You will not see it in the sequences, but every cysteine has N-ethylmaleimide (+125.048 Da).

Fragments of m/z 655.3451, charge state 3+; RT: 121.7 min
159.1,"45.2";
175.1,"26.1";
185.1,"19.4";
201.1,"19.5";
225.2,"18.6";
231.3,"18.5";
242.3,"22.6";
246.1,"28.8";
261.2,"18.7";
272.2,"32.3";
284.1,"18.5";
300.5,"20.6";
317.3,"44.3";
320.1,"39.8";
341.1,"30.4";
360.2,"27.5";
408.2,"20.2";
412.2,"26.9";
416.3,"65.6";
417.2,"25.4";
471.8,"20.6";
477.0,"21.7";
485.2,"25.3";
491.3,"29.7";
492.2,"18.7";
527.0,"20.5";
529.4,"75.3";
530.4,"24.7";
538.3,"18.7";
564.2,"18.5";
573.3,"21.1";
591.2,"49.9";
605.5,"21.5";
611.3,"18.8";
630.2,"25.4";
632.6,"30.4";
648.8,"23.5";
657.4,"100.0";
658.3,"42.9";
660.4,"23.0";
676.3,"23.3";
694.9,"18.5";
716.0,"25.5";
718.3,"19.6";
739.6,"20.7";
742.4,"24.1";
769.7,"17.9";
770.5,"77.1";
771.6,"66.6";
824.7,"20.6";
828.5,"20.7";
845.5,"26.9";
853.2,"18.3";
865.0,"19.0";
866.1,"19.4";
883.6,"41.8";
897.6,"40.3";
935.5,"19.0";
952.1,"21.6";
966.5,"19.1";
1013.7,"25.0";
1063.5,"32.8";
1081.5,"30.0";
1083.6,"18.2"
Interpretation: TTM[Oxidation]AGLTMEELIQLVAAR (likely, 65%); else TTMAGLTM[Oxidation]EELIQLVAAR (long shot, 35%)
Measured neutral mass: 1963.013 Da
Fragment matches for the first candidate: y3++ at 159.1 | y1+ at 175.1 | b2-H2O+ at 185.1 | y2+ at 246.1 | y3+ at 317.3 | y4+ at 416.3 | y4+ isotope at 417.2 | b9++ at 477.0 | y5+ at 529.4 | y5+ isotope at 530.4 | b6-H2O+ at 573.3 | b6+ at 591.2 | y6+ at 657.4 | y6+ isotope at 658.3 | b13++ at 718.3 | y7+ at 770.5 | b15++ at 824.7 | y8+ at 883.6 | b10+ at 1081.5

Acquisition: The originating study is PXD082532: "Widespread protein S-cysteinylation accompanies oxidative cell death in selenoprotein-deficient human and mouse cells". Species in the dataset: Homo sapiens and Mus musculus. The proteins underwent trypsin digestion. Peptides were fragmented with HCD and the spectra were recorded on Orbitrap Fusion Lumos. Fragment m/z values are accurate only to about 0.5.